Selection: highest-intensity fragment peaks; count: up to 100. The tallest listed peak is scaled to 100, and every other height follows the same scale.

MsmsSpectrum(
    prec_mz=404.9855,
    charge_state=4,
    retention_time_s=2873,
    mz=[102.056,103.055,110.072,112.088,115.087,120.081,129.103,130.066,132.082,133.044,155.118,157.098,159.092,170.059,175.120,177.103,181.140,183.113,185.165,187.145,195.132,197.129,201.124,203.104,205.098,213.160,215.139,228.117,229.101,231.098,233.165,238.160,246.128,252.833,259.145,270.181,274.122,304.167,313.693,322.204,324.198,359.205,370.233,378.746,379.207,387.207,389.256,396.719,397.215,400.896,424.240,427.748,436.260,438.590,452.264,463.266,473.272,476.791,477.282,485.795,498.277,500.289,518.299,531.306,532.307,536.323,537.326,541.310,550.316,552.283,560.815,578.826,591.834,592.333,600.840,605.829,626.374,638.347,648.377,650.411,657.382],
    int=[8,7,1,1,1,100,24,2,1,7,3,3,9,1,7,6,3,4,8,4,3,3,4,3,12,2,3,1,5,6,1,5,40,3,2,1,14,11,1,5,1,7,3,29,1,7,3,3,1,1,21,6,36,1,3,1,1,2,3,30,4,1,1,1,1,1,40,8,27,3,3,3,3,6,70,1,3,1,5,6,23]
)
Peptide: FGVITEVDIKRPSR - very strong
Elemental formula: C72H121N21O21; Calculated monoisotopic mass: 1615.9046 Da; Precursor mass error: +5.1 ppm; Share of listed intensity explained: 68%; Bond coverage: 10 of 13; Protein: RNA-binding protein 15 (RBM15, Q96T37); Organism: Homo sapiens; Precursor neutral mass: 1615.913 Da; Order not fixed by the main ion series: F1-G2, K10-R11, P12-S13
Interpreted peaks:
mz,ion
102.056,imm E
112.088,imm R-NH3
120.081,imm F
129.103,internal GV-CO
157.098,internal GV
175.120,y1
177.103,a2
185.165,internal VI-CO
203.104,internal TE-CO
205.098,b2
213.160,internal VI
215.139,y5+++
231.098,internal TE
252.833,y6+++
270.181,internal GVI
304.167,b3
313.693,y5-NH3++
322.204,y5++
324.198,y8+++
359.205,y3
370.233,y6-NH3++
378.746,y6++
400.896,y10+++
427.748,y7-NH3++
436.260,y7++
438.590,y11+++
476.791,y8-H2O++
477.282,y8-NH3++
485.795,y8++
498.277,y4-NH3
500.289,b5-H2O
518.299,b5
541.310,y9-H2O++
550.316,y9++
591.834,y10-H2O++
592.333,y10-NH3++
600.840,y10++
626.374,y5-NH3
648.377,y11-H2O++
657.382,y11++

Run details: Organism of origin: Homo sapiens. Digestion of the proteins employed trypsin. The experiment used HCD for fragmentation.